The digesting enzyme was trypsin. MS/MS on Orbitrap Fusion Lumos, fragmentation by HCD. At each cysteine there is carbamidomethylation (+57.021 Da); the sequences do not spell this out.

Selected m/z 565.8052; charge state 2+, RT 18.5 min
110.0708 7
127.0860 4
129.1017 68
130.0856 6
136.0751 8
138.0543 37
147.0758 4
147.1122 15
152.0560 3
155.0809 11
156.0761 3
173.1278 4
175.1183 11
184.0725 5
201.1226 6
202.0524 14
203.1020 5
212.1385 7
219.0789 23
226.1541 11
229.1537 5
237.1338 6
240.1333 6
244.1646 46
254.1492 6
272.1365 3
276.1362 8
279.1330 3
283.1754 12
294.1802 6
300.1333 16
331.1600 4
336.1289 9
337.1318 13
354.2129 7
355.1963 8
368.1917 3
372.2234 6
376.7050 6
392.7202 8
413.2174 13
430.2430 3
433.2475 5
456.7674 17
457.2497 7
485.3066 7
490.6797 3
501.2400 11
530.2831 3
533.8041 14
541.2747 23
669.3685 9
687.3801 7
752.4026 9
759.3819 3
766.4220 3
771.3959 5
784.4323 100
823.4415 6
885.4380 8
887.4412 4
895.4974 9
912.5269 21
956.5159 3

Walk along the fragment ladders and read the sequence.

A precursor at m/z 565.8052 with charge 2+ means a neutral mass of 1129.596 Da.

y series, C-terminal residue first, counted from water plus a proton (19.018):
y1 147.1122: +128.0944 = K
y2 244.1646: +97.0524 = P
y3 372.2234: +128.0588 = Q
y4 485.3066: +113.0832 = L/I
y ion 687.3801: +202.0735 = possibly A + M, or D + S
y ion 784.4323: +97.0522 = P
y ion 912.5269: +128.0946 = K
The gap from the last y ion to the whole peptide (MH+) is 218.08, which corresponds to possibly A + M(+15.99), or M + S

Reading the b ions from the N-terminus, with a proton (1.007) as the start:
b2 219.0789: +218.0716 = possibly A + M(+15.99), or M + S
b ion 759.3819: +540.3030 = unidentified residues
b ion 887.4412: +128.0593 = Q
Difference between MH+ less water and the last b ion: 225.15 = possibly K + P

Combined: <218.0716>KP<202.0735>LQPK. These steps give only the mass of each gap. Mass does not tell L from I, so L stands for either.

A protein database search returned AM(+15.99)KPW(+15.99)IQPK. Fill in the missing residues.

AM(+15.99) accounts for the 218.0716 gap (calc. 218.073).
W(+15.99) accounts for the 202.0735 gap (calc. 202.074).
Whole peptide: calculated 1129.595 Da, measured 1129.596.

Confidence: good, 90%
What each peak is: 129.1017 -> y1-H2O, 130.0856 -> y1-NH3, 147.1122 -> y1, 155.0809 -> b2-CH4SO, 219.0789 -> b2, 226.1541 -> y2-H2O, 244.1646 -> y2, 283.1754 -> b3-CH4SO, 354.2129 -> y3-H2O, 355.1963 -> y3-NH3, 372.2234 -> y3, 392.7202 -> y6++, 413.2174 -> int. PW(+15.99)I, 456.7674 -> y7++, 485.3066 -> y4, 530.2831 -> y8++, 533.8041 -> precursor-CH4SO++, 541.2747 -> int. PW(+15.99)IQ, 687.3801 -> y5, 759.3819 -> b6, 784.4323 -> y6, 823.4415 -> b7-CH4SO, 887.4412 -> b7, 895.4974 -> y7-NH3, 912.5269 -> y7